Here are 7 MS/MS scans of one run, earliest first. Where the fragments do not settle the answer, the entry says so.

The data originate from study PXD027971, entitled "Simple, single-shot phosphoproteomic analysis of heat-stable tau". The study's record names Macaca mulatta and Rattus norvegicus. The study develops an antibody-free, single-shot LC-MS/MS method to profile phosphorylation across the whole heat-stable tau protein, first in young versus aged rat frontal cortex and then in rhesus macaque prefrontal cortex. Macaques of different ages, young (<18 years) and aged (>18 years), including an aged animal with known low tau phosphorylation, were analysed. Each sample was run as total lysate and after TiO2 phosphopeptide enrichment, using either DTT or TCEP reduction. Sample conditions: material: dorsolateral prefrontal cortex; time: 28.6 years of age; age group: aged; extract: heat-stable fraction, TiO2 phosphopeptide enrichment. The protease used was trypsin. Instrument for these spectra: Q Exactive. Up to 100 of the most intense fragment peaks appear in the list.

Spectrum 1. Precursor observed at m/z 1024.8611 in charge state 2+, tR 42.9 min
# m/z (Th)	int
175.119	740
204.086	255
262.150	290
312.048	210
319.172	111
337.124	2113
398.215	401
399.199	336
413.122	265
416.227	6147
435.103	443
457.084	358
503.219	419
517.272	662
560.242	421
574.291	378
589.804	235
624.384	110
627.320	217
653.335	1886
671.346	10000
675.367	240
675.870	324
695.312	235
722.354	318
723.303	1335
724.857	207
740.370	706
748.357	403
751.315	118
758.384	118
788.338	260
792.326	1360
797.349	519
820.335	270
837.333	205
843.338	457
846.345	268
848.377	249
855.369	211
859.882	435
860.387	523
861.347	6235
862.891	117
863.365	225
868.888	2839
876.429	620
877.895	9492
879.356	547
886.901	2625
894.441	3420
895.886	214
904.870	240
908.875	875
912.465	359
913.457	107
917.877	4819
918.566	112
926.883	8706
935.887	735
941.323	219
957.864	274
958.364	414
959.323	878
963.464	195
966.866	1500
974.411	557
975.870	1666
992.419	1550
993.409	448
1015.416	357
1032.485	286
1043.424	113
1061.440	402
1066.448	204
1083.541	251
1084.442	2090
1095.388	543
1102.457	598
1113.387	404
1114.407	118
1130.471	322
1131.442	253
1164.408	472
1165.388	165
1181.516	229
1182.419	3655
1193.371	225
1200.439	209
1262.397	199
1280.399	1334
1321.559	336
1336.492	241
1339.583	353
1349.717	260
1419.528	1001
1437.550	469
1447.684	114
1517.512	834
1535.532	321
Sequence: SGDRSGYS[+79.9663]S[+79.9663]PGS[+79.9663]PGTPGSR 98%
Modified residues: phosphorylation on S8, phosphorylation on S9 and phosphorylation on S12; Share of listed intensity explained: 36%
Identified fragments: y7 = 671.35 | y4 = 416.23 | y10-H3PO4 = 894.44 | y7-H2O = 653.34 | prec-H3PO4++ = 975.87 | y10 = 992.42 | b8-H3PO4 = 792.33 | b7 = 723.30 | b12-H3PO4 = 1280.40 | b9-H3PO4 = 959.32 | y1 = 175.12 | y8-H3PO4 = 740.37 | y5 = 517.27 | y10-H2O = 974.41 | b6 = 560.24 | b5 = 503.22 | b11-H3PO4 = 1113.39 | y11-H3PO4 = 1061.44 | y4-H2O = 398.22 | y6 = 574.29 | y4-NH3 = 399.20 | y2 = 262.15 | y8-H2O = 820.34 | a7 = 695.31 | b11-H2O = 1193.37 | y3 = 319.17

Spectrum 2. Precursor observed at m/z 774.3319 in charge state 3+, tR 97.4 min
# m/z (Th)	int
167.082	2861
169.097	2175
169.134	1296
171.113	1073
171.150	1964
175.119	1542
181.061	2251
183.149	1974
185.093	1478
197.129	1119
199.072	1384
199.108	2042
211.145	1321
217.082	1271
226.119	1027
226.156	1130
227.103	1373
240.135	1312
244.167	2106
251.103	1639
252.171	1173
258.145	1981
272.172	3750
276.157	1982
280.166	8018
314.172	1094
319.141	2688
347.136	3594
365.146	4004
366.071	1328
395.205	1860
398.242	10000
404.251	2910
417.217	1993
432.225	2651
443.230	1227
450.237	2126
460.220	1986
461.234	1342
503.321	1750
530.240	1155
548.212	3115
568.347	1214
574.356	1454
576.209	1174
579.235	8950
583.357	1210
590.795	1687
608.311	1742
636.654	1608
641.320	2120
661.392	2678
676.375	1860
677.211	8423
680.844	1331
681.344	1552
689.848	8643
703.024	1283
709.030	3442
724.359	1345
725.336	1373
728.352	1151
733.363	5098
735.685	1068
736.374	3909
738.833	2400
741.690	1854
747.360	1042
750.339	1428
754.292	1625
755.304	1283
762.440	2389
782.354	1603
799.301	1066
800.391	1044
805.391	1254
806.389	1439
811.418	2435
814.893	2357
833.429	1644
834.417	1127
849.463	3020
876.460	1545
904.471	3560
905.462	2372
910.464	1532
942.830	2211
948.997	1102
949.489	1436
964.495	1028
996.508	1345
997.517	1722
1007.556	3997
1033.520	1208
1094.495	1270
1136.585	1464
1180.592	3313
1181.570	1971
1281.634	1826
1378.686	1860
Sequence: ESS[+79.9663]PLYSPTFS[+79.9663]DSTSAVKEK selected as M+1 95%
Modified residues: phosphorylation on S3 and phosphorylation on S11; Share of listed intensity explained: 25%
Identified fragments: y13-H3PO4++ = 689.85 | y14-H3PO4++ = 733.36 | y11-H3PO4 = 1180.59 | y8 = 849.46 | y3 = 404.25 | y6 = 661.39 | y13++ = 738.83 | y7 = 762.44 | y15-H3PO4++ = 814.89 | y12-H3PO4++ = 641.32 | y2 = 276.16 | y2-H2O = 258.15 | y13-H3PO4 = 1378.69 | y12-H3PO4 = 1281.63 | y4 = 503.32 | y11-H3PO4++ = 590.80 | y14++ = 782.35 | y5 = 574.36 | b2-H2O = 199.07 | b3-H2O = 366.07 | b2 = 217.08 | y10-H3PO4 = 1033.52 | b5-H2O = 576.21 | y9 = 964.50

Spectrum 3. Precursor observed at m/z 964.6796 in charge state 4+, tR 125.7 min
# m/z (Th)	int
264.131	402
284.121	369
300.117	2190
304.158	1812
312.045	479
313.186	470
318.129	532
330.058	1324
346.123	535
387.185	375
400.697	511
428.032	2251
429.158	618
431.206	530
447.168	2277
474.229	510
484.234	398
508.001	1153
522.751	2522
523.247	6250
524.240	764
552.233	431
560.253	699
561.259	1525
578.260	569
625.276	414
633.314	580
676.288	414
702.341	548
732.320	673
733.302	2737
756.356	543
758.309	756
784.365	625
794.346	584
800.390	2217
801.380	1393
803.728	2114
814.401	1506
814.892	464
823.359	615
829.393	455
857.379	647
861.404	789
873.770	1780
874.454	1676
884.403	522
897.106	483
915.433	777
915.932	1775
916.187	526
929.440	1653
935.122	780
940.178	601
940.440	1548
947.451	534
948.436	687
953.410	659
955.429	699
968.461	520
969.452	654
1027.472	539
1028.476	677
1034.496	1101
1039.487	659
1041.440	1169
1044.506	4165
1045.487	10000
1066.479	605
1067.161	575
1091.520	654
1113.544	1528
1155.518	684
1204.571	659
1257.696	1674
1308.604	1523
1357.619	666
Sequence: TSEELT[+79.9663]DVDS[+79.9663]PLPHYRVEPSLEGVPSKGN[+0.9840]QEER 90%
Modified residues: phosphorylation on T6, phosphorylation on S10 and deamidation on N29; Share of listed intensity explained: 49%
Identified fragments: y9 = 1045.49 | y9++ = 523.25 | y6 = 733.30 | b4 = 447.17 | b3-H2O = 300.12 | y21+++ = 803.73 | y2 = 304.16 | y23+++ = 873.77 | y24+++ = 929.44 | y4 = 561.26 | y15++ = 814.40 | b17-H2O++ = 1041.44 | y7 = 861.40 | b7-H3PO4 = 758.31 | b5 = 560.25 | y8 = 948.44 | y9-H2O isotope = 1028.48 | b8-H3PO4 = 857.38 | b4-H2O = 429.16 | prec-H3PO4++++ = 940.18 | y9-H2O = 1027.47 | internal SEE = 346.12 | b3 = 318.13 | y7++ = 431.21 | internal PSK = 313.19 | y5 = 676.29 | internal PSLEG = 484.23 | internal SLEG = 387.19

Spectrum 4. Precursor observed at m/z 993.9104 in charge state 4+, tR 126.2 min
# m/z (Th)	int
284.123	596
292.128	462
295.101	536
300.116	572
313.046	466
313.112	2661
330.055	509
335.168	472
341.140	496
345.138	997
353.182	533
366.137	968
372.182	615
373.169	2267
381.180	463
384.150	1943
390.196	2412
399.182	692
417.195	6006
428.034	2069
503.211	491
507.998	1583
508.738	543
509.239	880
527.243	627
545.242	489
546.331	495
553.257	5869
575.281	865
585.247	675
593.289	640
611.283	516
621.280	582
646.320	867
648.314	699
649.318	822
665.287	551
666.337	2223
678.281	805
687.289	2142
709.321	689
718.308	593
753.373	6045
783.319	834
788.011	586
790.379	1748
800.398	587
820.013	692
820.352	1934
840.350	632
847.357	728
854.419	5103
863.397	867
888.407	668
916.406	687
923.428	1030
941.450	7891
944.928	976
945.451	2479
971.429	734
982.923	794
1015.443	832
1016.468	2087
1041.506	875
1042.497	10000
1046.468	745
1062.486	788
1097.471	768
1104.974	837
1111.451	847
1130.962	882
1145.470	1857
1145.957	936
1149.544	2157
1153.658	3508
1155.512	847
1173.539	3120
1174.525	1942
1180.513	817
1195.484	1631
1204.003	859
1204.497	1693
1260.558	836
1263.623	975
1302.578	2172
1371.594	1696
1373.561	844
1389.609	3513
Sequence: GAESPFEEKSEKQS[+79.9663]S[+79.9663]PDQVS[+79.9663]PVSEMTSTSLYQDK 30%; or GAESPFEEKS[+79.9663]EKQSS[+79.9663]PDQVS[+79.9663]PVSEMTSTSLYQDK 25%; or GAESPFEEKS[+79.9663]EKQS[+79.9663]S[+79.9663]PDQVSPVSEMTSTSLYQDK 10%; or GAES[+79.9663]PFEEKSEKQSS[+79.9663]PDQVS[+79.9663]PVSEMTSTSLYQDK 5%; or other 30%
The site of the modification is ambiguous.
Identified fragments under the best match: y9 = 1042.50 | y8 = 941.45 | y6 = 753.37 | y4 = 553.26 | y7 = 854.42 | y12 = 1389.61 | y10 = 1173.54 | y3 = 390.20 | y3-NH3 = 373.17 | y5 = 666.34 | y11 = 1302.58 | y12-H2O = 1371.59 | b4 = 345.14 | y5-NH3 = 649.32 | y3-H2O = 372.18 | internal PFEE = 503.21 | internal YQ = 292.13

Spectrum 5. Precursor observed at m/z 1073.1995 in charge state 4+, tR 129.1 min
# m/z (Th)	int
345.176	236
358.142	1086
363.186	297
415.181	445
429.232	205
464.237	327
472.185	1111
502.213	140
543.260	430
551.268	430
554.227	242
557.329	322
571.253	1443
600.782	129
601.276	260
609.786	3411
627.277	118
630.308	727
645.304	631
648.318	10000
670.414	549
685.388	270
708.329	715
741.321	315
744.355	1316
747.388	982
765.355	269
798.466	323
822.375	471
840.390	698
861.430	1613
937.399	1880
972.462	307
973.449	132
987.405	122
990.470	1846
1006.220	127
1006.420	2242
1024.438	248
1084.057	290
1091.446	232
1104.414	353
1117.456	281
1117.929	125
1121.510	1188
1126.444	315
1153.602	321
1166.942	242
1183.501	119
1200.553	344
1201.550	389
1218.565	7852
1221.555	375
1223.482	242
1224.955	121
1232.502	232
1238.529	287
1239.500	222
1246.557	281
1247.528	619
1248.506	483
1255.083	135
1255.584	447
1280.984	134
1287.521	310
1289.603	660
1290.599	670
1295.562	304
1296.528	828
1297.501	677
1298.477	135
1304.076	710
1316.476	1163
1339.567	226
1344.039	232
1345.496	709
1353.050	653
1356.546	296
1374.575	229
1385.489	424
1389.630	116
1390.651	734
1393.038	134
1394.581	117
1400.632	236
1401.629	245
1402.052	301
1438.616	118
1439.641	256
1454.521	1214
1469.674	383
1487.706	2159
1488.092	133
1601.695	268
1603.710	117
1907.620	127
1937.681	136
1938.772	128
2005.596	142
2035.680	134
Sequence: SVYSDRGGDS[+79.9663]PDS[+79.9663]S[+79.9663]PEEQKSVIEIPTAPMENVPSTESK 80%; or SVYSDRGGDS[+79.9663]PDSS[+79.9663]PEEQKS[+79.9663]VIEIPTAPMENVPSTESK 10%
The site of the modification is ambiguous.
Identified fragments under the best match: y6 = 648.32 | y11 = 1218.57 | y11++ = 609.79 | b10-H3PO4 = 1006.42 | y14 = 1487.71 | b9 = 937.40 | y9 = 990.47 | y8 = 861.43 | internal PMENV = 571.25 | y14++ = 744.36 | y10 = 1121.51 | b12 = 1316.48 | internal PMEN = 472.19 | internal PME = 358.14 | y7 = 747.39 | y13 = 1390.65 | y6-H2O = 630.31 | b6 = 708.33 | b23++ = 1345.50 | y12 isotope = 1290.60 | y12 = 1289.60 | b24-H3PO4++ = 1353.05 | y12++ = 645.30 | b8 = 822.38 | internal PSTE = 415.18 | y5 = 551.27 | b13-H3PO4 = 1385.49 | y11-NH3 = 1201.55 | y11-H2O = 1200.55 | y4 = 464.24 | y9-H2O = 972.46 | b24++ = 1402.05 | y3 = 363.19 | b7 = 765.36 | y11-NH3++ = 601.28 | y3-H2O = 345.18 | internal SVIE = 429.23 | b17 = 2005.60 | internal PSTES = 502.21 | b12-H2O = 1298.48 | b24-H2O++ = 1393.04 | b18-H3PO4 = 2035.68 | b22++ = 1280.98 | y9-NH3 = 973.45 | y11-H2O++ = 600.78 | b17-H3PO4 = 1907.62 | internal PTAPME = 627.28

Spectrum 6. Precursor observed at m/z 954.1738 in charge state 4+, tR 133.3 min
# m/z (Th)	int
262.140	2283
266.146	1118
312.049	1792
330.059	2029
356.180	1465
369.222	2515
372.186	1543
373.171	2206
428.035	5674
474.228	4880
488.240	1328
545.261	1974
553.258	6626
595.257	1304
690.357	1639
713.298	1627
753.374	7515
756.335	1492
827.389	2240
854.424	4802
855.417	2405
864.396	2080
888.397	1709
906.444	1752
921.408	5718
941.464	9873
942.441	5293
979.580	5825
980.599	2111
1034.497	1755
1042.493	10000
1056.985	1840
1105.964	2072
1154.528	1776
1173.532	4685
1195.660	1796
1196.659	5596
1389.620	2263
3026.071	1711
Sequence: GAESPFEEKSEKQSSPDQVS[+79.9663]PVSEMTSTSLYQDK selected as M+1 15%; or GAESPFEEKSEKQSS[+79.9663]PDQVSPVSEMTSTSLYQDK selected as M+1 15%; or GAES[+79.9663]PFEEKSEKQSSPDQVSPVSEMTSTSLYQDK selected as M+1 10%; or other 60%
The site of the modification is ambiguous.
Identified fragments under the best match: y9 = 1042.49 | y8 = 941.46 | y6 = 753.37 | y4 = 553.26 | y7 = 854.42 | y10 = 1173.53 | y2 = 262.14 | y12 = 1389.62 | y3-NH3 = 373.17 | b20-NH3++ = 1105.96 | y3-H2O = 372.19

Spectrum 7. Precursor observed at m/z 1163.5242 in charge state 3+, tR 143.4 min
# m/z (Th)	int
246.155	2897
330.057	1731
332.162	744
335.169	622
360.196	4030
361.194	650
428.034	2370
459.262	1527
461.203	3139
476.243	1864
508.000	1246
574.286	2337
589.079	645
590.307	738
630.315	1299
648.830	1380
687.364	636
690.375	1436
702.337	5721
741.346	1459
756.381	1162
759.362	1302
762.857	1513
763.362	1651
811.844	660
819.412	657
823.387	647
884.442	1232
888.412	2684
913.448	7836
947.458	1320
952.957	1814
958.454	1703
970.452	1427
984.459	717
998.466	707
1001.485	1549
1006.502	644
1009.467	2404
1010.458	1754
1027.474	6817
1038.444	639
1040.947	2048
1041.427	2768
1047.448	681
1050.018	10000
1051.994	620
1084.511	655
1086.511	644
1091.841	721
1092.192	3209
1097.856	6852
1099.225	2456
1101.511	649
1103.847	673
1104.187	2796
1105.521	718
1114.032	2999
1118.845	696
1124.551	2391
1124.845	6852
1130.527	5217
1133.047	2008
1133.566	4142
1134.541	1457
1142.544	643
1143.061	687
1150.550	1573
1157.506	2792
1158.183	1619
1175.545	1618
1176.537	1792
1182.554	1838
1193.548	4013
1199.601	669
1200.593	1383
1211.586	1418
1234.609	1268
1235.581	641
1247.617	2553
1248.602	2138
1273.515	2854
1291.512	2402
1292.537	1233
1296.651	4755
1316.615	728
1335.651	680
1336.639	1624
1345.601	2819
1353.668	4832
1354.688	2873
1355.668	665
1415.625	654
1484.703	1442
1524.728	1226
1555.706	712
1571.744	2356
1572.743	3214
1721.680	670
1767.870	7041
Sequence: ERSEKEAQS[+79.9663]PS[+79.9663]PPHPVSMGPPTLWPETEAR selected as M+1 99%
Modified residues: phosphorylation on S9 and phosphorylation on S11; Share of listed intensity explained: 41%
Identified fragments: y19++ = 1050.02 | y16 = 1767.87 | b9-H3PO4 = 1027.47 | y6 = 702.34 | prec-H3PO4+++ = 1130.53 | y12 = 1353.67 | y11 = 1296.65 | y14 isotope = 1572.74 | y2 = 246.16 | prec-NH3+++ = 1157.51 | y7 = 888.41 | b11-H3PO4 = 1291.51 | y14 = 1571.74 | y21-H3PO4++ = 1133.05 | y4 = 476.24 | y10-NH3 = 1182.55 | y17++ = 952.96 | b8 = 958.45 | y12-NH3 = 1336.64 | y18++ = 1001.49 | b6-H2O = 741.35 | y13 = 1484.70 | y11++ = 648.83 | b6 = 759.36 | b5 = 630.32 | y16++ = 884.44 | y8-NH3 = 984.46 | b19-H3PO4++ = 1047.45 | y12-H2O = 1335.65 | y10 = 1199.60 | b14-H3PO4++ = 811.84 | y20-H3PO4++ = 1084.51